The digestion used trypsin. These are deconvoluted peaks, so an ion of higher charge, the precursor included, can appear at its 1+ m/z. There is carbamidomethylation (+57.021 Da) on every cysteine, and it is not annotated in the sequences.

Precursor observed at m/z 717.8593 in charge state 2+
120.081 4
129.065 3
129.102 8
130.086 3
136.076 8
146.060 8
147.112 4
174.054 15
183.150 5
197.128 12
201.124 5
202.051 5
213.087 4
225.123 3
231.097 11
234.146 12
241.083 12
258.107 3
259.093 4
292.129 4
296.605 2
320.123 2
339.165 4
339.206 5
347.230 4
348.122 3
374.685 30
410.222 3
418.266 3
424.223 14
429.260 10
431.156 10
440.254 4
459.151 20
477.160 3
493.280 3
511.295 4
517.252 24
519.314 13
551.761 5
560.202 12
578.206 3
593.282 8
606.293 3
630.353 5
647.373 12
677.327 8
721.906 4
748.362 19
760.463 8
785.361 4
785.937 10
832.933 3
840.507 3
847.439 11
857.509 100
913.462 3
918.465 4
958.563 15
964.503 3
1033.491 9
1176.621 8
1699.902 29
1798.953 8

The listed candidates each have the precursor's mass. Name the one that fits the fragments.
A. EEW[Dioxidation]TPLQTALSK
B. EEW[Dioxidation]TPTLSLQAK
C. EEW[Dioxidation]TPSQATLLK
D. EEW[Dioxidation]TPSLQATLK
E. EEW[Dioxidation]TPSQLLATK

A, EEW[Dioxidation]TPLQTALSK. The number of matched b and y ions is 14 for A, 9 for B, 9 for C, 9 for D and 9 for E.

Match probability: 90%
Matched peaks: 129.102 [y1-H2O], 130.086 [y1-NH3], 147.112 [y1], 201.124 [internal LS], 231.097 [a2], 234.146 [y2], 241.083 [b2-H2O], 259.093 [b2], 292.129 [internal W[Dioxidation]T-CO], 320.123 [internal W[Dioxidation]T], 339.206 [internal PLQ], 347.230 [y3], 348.122 [internal EW[Dioxidation]], 418.266 [y4], 429.260 [y8++], 440.254 [internal TPLQ], 459.151 [b3-H2O], 477.160 [b3], 519.314 [y5], 560.202 [b4-H2O], 578.206 [b4], 630.353 [y6-NH3], 647.373 [y6], 760.463 [y7], 857.509 [y8], 958.563 [y9], 1176.621 [y10]